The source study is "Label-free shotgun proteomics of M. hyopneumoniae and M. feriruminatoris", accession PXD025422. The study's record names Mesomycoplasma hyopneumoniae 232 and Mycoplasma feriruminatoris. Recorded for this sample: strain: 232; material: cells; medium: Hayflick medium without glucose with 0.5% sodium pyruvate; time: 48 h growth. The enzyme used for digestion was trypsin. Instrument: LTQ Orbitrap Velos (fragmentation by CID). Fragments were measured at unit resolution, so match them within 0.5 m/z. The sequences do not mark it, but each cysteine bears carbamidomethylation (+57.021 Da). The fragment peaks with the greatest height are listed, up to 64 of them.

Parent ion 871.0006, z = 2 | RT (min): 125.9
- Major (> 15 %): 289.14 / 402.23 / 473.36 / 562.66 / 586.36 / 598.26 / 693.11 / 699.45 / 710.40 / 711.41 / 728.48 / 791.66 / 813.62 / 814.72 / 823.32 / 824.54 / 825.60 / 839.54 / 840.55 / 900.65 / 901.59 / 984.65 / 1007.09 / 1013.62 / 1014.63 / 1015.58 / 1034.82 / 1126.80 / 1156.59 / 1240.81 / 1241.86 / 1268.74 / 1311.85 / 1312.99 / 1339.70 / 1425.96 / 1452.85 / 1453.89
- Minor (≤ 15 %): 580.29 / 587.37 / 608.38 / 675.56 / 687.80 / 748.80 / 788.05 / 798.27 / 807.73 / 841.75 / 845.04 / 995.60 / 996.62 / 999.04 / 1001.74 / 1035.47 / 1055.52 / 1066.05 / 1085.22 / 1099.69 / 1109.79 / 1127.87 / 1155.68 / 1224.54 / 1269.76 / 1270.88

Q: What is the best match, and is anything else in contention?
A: SQTIANIISNIIALNR (prob. 99%)

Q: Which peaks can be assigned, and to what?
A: 402.23 -> y3; 473.36 -> y4; 586.36 -> y5; 699.45 -> y6; 813.62 -> y7; 900.65 -> y8; 1013.62 -> y9; 1126.80 -> y10; 1240.81 -> y11; 1311.85 -> y12; 728.48 -> b7; 1155.68 -> b11; 1268.74 -> b12; 1339.70 -> b13; 1452.85 -> b14; 995.60 -> y9-18; 598.26 -> b6-17; 710.40 -> b7-18; 711.41 -> b7-17; 289.14 -> y2 or a3; 901.59 -> y8 iso1; 1014.63 -> y9 iso1; 1127.87 -> y10 iso1; 1269.76 -> b12 iso1; 1312.99 -> y12 iso1; 1453.89 -> b14 iso1

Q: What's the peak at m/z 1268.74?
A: The ion observed at m/z 1268.74 is b12. It represents the first 12 residues (SQTIANIISNII), charge 1+.

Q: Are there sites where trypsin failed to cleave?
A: No, none.